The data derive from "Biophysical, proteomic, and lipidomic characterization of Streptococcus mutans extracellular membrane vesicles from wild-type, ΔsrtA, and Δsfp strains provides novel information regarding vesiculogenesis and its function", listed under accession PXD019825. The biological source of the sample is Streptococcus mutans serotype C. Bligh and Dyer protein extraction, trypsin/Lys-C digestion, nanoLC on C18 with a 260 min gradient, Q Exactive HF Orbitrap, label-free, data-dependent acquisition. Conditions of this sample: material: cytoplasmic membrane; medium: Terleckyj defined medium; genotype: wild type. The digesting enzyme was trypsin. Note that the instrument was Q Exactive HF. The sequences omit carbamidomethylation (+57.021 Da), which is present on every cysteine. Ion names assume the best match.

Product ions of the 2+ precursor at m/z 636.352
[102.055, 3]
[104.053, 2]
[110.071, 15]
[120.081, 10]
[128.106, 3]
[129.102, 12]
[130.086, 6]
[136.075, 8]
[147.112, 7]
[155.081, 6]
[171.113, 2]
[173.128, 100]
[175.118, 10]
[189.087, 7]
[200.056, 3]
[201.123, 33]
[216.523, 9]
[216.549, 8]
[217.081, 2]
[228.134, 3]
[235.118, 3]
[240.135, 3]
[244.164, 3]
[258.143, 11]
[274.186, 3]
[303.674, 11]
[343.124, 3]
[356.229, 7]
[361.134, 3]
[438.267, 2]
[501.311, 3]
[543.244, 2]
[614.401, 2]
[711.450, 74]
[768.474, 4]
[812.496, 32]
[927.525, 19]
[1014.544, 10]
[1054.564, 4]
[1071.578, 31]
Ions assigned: y1 +R (175.118), y2 +V (274.186), y4 +NI (501.311), y5 +I (614.401), y6 +P (711.450), y6(2+) (356.229), y7 +T (812.496), y8 +N(deam) (927.525), y10 +GS (1071.578), b2 +SL (201.123), b3 +G (258.143), b3-H2O (240.135), b6-H2O (543.244), a2 (173.128), internal-LG (171.113), internal-N(deam)T-CO (189.087), internal-N(deam)T (217.081), internal-IN (228.134), internal-GSN(deam)T (361.134), internal-PINI (438.267)
Suggested sequence: SLGSN(deam)TPINIVR
Confidence: confident, 99%
Also possible: none found
Modified residues: deamidation on N5; Monoisotopic mass: 1270.6881 Da; Share of listed intensity explained: 73%; Source protein: Small ribosomal subunit protein uS5 (rpsE, P59125); Protein's organism: Streptococcus mutans; Order taken from the database: S1-L2, N9-I10